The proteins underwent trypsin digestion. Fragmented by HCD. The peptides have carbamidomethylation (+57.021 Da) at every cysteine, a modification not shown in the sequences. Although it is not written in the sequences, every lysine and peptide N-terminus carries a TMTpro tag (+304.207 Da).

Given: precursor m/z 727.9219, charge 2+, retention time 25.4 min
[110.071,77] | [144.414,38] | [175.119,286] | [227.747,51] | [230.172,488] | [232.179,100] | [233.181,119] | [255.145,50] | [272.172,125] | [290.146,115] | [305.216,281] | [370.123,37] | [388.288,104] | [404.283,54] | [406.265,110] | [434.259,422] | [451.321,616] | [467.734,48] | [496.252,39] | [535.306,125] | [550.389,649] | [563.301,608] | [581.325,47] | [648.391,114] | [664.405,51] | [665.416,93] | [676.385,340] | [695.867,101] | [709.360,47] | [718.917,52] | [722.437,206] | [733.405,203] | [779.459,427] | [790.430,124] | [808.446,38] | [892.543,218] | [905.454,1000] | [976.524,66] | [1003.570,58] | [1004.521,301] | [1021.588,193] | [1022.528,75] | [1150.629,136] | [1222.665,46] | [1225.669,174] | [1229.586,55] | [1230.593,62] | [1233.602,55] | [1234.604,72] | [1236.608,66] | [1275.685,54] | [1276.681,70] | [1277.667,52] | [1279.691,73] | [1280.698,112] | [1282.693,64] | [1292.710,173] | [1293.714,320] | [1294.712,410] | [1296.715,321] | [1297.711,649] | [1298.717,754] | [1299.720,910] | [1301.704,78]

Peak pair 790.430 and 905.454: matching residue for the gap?
A residue mass of 115.027, that of aspartate (D), matches the observed gap of 115.024.

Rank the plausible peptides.
- EELGGDVK 99%

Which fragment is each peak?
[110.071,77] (?) | [144.414,38] (?) | [175.119,286] (?) | [227.747,51] (?) | [230.172,488] (?) | [232.179,100] (?) | [233.181,119] (?) | [255.145,50] (?) | [272.172,125] (?) | [290.146,115] (?) | [305.216,281] (whole tag) | [370.123,37] (?) | [388.288,104] (?) | [404.283,54] (?) | [406.265,110] (a1) | [434.259,422] (b1) | [451.321,616] (y1) | [467.734,48] (?) | [496.252,39] (?) | [535.306,125] (a2) | [550.389,649] (y2) | [563.301,608] (b2) | [581.325,47] (?) | [648.391,114] (a3) | [664.405,51] (?) | [665.416,93] (y3) | [676.385,340] (b3) | [695.867,101] (?) | [709.360,47] (?) | [718.917,52] (p-H2O(2+)) | [722.437,206] (y4) | [733.405,203] (b4) | [779.459,427] (y5) | [790.430,124] (b5) | [808.446,38] (?) | [892.543,218] (y6) | [905.454,1000] (b6) | [976.524,66] (a7) | [1003.570,58] (y7-H2O) | [1004.521,301] (b7) | [1021.588,193] (y7) | [1022.528,75] (?) | [1150.629,136] (?) | [1222.665,46] (?) | [1225.669,174] (?) | [1229.586,55] (?) | [1230.593,62] (?) | [1233.602,55] (?) | [1234.604,72] (?) | [1236.608,66] (?) | [1275.685,54] (?) | [1276.681,70] (?) | [1277.667,52] (?) | [1279.691,73] (?) | [1280.698,112] (?) | [1282.693,64] (?) | [1292.710,173] (?) | [1293.714,320] (?) | [1294.712,410] (?) | [1296.715,321] (?) | [1297.711,649] (?) | [1298.717,754] (?) | [1299.720,910] (?) | [1301.704,78] (?)

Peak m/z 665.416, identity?
The ion at m/z 665.416 is y3, corresponding to the last 3 residues (DVK), charge 1+.

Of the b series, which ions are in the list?
b1, b2, b3, b4, b5, b6 and b7.

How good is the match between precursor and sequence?
The expected m/z is 727.9210, making the error +1.3 ppm.

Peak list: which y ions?
y1, y2, y3, y4, y5, y6 and y7.